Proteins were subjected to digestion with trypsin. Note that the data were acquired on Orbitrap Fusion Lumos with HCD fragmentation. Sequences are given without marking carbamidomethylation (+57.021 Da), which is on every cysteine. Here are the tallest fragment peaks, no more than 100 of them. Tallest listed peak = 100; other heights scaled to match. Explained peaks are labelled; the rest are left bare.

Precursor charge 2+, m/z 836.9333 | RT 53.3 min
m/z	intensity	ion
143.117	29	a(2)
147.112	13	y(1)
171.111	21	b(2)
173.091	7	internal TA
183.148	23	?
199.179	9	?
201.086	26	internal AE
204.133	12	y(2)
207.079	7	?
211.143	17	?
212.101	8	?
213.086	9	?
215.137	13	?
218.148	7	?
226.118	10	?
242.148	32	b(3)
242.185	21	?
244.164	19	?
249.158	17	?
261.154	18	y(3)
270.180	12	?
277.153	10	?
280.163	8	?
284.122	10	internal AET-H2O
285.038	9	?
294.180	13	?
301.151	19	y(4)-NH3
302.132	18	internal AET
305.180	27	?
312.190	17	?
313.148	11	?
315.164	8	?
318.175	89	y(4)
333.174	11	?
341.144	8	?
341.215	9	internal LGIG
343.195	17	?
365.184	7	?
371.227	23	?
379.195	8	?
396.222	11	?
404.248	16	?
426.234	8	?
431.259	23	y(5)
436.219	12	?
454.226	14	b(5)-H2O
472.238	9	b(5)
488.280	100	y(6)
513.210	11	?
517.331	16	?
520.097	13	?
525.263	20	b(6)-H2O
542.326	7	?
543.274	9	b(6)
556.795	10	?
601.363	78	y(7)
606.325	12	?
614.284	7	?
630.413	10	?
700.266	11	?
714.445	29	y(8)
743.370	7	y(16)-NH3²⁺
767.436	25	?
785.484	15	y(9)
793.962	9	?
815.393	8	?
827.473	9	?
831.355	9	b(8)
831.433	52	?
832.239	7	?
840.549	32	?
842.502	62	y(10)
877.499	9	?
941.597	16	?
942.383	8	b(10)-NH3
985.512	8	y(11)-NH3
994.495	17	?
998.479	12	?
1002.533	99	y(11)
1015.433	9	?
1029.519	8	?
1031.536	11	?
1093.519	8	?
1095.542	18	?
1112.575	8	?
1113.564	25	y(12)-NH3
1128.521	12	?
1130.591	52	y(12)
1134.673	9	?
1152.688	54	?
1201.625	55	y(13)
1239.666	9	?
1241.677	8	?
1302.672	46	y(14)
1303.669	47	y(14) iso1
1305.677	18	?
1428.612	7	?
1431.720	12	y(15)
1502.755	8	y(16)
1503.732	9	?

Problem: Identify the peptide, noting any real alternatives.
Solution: GIAETAQCGAILGIGGGK
Assignment confidence: very high
Close rivals: nothing close

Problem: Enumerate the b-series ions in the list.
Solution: b2, b3, b5, b6 and b8.

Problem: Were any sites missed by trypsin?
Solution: No missed cleavages.